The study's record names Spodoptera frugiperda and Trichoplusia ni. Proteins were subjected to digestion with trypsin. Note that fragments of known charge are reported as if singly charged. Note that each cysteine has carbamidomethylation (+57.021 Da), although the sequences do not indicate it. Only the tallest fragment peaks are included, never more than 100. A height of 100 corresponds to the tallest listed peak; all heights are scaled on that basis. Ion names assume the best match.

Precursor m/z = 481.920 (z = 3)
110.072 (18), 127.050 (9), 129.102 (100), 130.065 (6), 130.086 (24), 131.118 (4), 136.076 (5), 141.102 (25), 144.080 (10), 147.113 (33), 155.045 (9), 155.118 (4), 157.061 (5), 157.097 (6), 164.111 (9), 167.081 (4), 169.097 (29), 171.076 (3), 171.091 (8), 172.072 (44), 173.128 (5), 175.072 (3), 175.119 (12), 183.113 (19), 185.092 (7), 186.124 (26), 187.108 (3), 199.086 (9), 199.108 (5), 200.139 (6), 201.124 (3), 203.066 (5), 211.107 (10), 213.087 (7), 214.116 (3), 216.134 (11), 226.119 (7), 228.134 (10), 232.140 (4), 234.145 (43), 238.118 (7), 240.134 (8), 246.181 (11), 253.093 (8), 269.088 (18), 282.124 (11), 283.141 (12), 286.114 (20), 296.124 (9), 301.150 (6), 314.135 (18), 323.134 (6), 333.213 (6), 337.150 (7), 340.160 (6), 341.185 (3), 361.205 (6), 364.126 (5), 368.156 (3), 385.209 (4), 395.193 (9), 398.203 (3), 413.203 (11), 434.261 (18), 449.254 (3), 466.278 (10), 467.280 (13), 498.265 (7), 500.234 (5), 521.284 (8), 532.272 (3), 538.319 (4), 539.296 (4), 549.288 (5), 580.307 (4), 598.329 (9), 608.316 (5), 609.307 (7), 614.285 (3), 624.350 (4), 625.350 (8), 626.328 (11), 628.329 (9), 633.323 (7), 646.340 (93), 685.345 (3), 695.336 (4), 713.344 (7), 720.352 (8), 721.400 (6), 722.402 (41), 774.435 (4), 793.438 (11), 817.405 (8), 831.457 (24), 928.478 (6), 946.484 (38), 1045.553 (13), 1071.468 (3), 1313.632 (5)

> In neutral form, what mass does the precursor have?
The value is 1442.738 Da, the product of (m/z − 1.00728) and 3.

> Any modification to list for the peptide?
No.

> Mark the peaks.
[(147.113, "y1"), (234.145, "y2"), (333.213, "y3"), (434.261, "y4"), (549.288, "y5"), (646.340, "y6"), (774.435, "y7"), (831.457, "y8"), (946.484, "y9"), (1045.553, "y10"), (580.307, "y11^2"), (228.134, "b2"), (498.265, "b5"), (129.102, "y1-H2O"), (130.086, "y1-NH3"), (216.134, "y2-H2O"), (628.329, "y6-H2O"), (928.478, "y9-H2O"), (1313.632, "y13-NH3"), (211.107, "b2-NH3"), (200.139, "a2"), (286.114, "NGN internal"), (296.124, "PDT-H2O internal"), (301.150, "DGK internal"), (314.135, "PDT internal"), (341.185, "KPD internal"), (398.203, "DGKP internal"), (413.203, "PDTV internal"), (500.234, "PDTVS internal")]

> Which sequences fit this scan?
INGNVDGKPDTVSK, probability 99%

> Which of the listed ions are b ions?
b2 and b5.